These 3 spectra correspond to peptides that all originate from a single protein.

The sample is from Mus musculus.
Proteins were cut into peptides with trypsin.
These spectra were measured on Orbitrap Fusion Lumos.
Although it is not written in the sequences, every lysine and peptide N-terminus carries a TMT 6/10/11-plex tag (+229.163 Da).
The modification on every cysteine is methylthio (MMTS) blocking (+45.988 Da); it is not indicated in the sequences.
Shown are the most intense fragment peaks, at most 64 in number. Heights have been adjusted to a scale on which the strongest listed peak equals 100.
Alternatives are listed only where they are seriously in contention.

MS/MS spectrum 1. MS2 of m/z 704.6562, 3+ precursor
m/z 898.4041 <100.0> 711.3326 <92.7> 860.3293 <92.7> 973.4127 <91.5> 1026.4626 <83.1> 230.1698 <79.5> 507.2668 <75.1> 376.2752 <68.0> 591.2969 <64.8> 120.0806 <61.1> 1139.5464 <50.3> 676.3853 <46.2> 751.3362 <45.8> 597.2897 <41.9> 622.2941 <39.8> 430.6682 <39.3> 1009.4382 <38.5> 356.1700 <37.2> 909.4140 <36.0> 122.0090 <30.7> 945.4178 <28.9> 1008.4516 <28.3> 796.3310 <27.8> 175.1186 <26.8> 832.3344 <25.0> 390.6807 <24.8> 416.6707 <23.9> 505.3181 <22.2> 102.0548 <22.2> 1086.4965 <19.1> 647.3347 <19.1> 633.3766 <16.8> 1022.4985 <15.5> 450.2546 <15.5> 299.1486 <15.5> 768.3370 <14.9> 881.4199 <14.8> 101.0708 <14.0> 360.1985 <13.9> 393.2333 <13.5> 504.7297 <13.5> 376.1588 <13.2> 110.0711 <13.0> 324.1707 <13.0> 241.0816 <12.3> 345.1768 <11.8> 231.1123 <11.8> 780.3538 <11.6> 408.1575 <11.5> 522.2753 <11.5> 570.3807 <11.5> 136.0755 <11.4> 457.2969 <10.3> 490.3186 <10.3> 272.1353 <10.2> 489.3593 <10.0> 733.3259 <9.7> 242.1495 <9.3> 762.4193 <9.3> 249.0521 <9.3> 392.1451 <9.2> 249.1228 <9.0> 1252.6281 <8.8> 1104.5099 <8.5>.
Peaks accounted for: 175.1186 = y(1), 360.1985 = y(3), 507.2668 = y(4), 622.2941 = y(5), 751.3362 = y(6), 898.4041 = y(7), 1026.4626 = y(8), 1139.5464 = y(9), 1252.6281 = y(10), 393.2333 = b(1), 450.2546 = b(2), 597.2897 = b(3), 711.3326 = b(4), 860.3293 = b(5), 973.4127 = b(6), 1086.4965 = b(7), 272.1353 = y(2)-NH3, 733.3259 = y(6)-H2O, 1008.4516 = y(8)-H2O, 1009.4382 = y(8)-NH3, 504.7297 = y(8)-H2O++, 647.3347 = b(4)-CH4SO, 796.3310 = b(5)-CH4SO, 909.4140 = b(6)-CH4SO, 1022.4985 = b(7)-CH4SO, 832.3344 = a(5), 945.4178 = a(6), 242.1495 = internal IQ, 392.1451 = internal FED, 101.0708 = imm(Q), 102.0548 = imm(E), 120.0806 = imm(F), 136.0755 = imm(Y), 230.1698 = tag ion
Peptide candidates: {"YGM(ox)NCLIQFEDFANR": 0.99}

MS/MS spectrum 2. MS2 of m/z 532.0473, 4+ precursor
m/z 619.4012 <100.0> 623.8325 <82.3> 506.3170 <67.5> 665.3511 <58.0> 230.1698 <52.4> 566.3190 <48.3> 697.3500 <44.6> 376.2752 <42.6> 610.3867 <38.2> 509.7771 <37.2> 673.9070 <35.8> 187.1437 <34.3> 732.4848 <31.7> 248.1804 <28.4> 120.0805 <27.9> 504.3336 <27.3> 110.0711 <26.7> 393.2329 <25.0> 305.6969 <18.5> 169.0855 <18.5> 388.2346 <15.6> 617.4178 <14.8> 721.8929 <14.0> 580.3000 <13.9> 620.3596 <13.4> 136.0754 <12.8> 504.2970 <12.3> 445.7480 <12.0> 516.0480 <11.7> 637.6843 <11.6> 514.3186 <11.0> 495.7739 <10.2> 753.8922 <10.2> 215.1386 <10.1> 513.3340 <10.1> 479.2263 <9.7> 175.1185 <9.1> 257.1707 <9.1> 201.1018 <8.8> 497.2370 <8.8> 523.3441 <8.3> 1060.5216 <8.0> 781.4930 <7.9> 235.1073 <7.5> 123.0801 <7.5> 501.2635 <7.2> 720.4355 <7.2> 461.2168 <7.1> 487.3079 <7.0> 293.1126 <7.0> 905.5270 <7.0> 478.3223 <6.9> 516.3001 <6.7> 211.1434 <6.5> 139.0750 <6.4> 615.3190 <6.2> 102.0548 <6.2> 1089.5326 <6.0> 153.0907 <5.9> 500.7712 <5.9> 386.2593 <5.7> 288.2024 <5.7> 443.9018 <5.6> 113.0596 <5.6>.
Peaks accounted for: 376.2752 = y(1), 388.2346 = y(4)++, 445.7480 = y(5)++, 509.7771 = y(6)++, 566.3190 = y(7)++, 623.8325 = y(8)++, 697.3500 = y(9)++, 753.8922 = y(10)++, 393.2329 = b(1), 506.3170 = b(2), 619.4012 = b(3), 732.4848 = b(4), 487.3079 = y(2)-H2O, 500.7712 = y(6)-H2O++, 501.2635 = y(6)-NH3++, 615.3190 = y(8)-NH3++, 665.3511 = y(9)-CH4SO++, 721.8929 = y(10)-CH4SO++, 478.3223 = a(2), 516.0480 = parent-CH4SO++++, 102.0548 = imm(E), 136.0754 = imm(Y), 230.1698 = tag ion, 516.3001 = parent-CH4SO++++ M+1
Peptide candidates: {"YLLLM(ox)DLQDRNEK": 0.99}

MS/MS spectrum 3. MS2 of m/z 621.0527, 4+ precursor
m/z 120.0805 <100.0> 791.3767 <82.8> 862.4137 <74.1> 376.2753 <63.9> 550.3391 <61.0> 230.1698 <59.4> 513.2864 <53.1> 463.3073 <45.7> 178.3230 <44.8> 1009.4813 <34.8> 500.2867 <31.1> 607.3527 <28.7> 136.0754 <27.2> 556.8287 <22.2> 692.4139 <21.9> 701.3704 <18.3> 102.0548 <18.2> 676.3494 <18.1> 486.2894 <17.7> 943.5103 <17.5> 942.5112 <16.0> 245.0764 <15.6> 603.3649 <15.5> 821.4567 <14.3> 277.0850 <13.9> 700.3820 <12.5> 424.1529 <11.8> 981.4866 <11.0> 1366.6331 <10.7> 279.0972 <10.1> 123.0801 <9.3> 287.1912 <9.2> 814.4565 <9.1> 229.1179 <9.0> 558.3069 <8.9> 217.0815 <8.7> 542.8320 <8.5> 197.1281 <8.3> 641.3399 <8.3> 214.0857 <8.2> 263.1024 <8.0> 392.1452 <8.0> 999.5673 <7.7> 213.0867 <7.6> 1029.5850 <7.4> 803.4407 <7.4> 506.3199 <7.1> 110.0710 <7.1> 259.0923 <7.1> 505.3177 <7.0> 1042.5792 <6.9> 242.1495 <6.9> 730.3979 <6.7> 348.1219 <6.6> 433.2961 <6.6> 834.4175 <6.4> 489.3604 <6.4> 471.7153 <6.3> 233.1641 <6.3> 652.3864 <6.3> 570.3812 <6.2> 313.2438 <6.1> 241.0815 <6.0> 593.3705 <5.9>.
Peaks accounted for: 376.2753 = y(1), 463.3073 = y(2), 550.3391 = y(3), 692.4139 = y(5), 821.4567 = y(6), 287.1912 = b(1), 513.2864 = b(3), 676.3494 = b(4), 791.3767 = b(5), 862.4137 = b(6), 1009.4813 = b(7), 1366.6331 = b(10), 603.3649 = y(4)-H2O, 803.4407 = y(6)-H2O, 834.4175 = a(6), 981.4866 = a(7), 217.0815 = internal DE-CO, 229.1179 = internal LD, 245.0764 = internal DE, 277.0850 = internal M(ox)E, 279.0972 = internal YD, 348.1219 = internal M(ox)EA, 392.1452 = internal DEF, 424.1529 = internal EFM(ox), 102.0548 = imm(E), 120.0805 = imm(F), 136.0754 = imm(Y), 230.1698 = tag ion
Peptide candidates: {"GPEYDAFLDEFM(ox)EAASSK": 0.99}

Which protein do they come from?
NADP-dependent malic enzyme (Me1, P06801).

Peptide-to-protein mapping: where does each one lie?
YLLLMDLQDRNEK (72-84), GPEYDAFLDEFMEAASSK (218-235), YGMNCLIQFEDFANR (236-250).

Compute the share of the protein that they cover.
46 of 572 amino acid residues (8%).